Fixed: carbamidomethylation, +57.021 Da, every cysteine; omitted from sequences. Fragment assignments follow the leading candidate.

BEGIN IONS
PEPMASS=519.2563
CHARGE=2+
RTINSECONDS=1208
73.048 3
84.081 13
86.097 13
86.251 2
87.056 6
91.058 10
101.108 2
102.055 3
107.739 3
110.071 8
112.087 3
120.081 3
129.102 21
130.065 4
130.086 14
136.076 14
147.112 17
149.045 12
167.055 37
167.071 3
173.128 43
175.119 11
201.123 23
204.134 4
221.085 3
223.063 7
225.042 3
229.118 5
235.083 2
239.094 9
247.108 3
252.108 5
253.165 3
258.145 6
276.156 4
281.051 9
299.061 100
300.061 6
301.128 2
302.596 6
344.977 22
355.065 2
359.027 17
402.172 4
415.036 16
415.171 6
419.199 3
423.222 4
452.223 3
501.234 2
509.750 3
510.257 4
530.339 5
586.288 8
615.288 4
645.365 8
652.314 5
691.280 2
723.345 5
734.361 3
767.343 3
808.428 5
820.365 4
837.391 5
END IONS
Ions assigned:
m/z 147.112: y1
m/z 276.156: y2
m/z 423.222: y3
m/z 586.288: y4
m/z 723.345: y5
m/z 837.391: y6
m/z 419.199: y6++
m/z 201.123: b2
m/z 452.223: b4
m/z 615.288: b5
m/z 129.102: y1-H2O
m/z 130.086: y1-NH3
m/z 258.145: y2-H2O
m/z 820.365: y6-NH3
m/z 173.128: a2
m/z 510.257: precursor-H2O++
m/z 415.171: int NHY
m/z 84.081: immonium K-NH3
m/z 86.097: immonium L/I
m/z 87.056: immonium N
m/z 101.108: immonium K
m/z 102.055: immonium E
m/z 110.071: immonium H
m/z 120.081: immonium F
m/z 136.076: immonium Y
Rank 1: SLNHYFEK
How sure: 99%
Calculated monoisotopic mass: 1036.4978 Da
From protein: RRM domain-containing protein (ASPBRDRAFT_43218, A0A1L9UJI4)
Organism: Aspergillus brasiliensis

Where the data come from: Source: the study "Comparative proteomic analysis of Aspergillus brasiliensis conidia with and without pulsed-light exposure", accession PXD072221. Source species: Aspergillus brasiliensis CBS 101740. Sample conditions: strain: CBS 101740; material: conidia; treatment: untreated control; dose: 0 J/cm2. The proteins underwent trypsin digestion. What were the spectra measured on? Q Exactive HF.